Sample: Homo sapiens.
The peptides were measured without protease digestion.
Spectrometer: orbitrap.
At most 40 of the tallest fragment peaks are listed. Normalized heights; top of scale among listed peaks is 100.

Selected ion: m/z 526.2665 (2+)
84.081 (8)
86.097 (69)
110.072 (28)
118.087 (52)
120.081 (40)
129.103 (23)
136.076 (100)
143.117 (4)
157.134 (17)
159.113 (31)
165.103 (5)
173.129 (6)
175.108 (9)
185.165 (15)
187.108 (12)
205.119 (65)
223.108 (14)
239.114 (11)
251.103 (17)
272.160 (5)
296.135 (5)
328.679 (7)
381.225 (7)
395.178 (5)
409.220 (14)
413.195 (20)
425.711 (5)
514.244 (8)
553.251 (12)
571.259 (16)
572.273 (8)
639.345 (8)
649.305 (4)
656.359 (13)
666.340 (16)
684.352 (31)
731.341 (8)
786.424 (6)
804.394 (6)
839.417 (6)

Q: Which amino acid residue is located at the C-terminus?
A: That is valine (V).

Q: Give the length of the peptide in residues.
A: A total of 9 residues.

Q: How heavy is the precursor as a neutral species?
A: Applying (m/z − 1.00728) × 2 yields 1050.518 Da.

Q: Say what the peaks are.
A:
118.09 → y1 +V
205.12 → y2 +S
639.35 → y6
413.20 → b3 +FQH
514.24 → b4 +T
571.26 → b5 +G
684.35 → b6 +I
187.11 → y2-H2O
553.25 → b5-H2O
666.34 → b6-H2O
656.36 → a6
223.11 → int. YS-CO
239.11 → int. HT
251.10 → int. YS
272.16 → int. TGI
296.14 → int. HTG
409.22 → int. HTGI
86.10 → immonium L/I
110.07 → immonium H
120.08 → immonium F
136.08 → immonium Y

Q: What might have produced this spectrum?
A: FQHTGIYSV
Reliability: very strong, 99%
Other contenders: none

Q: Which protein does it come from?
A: Transient receptor potential cation channel subfamily V member 2 (TRPV2, Q9Y5S1), residues 517 to 525.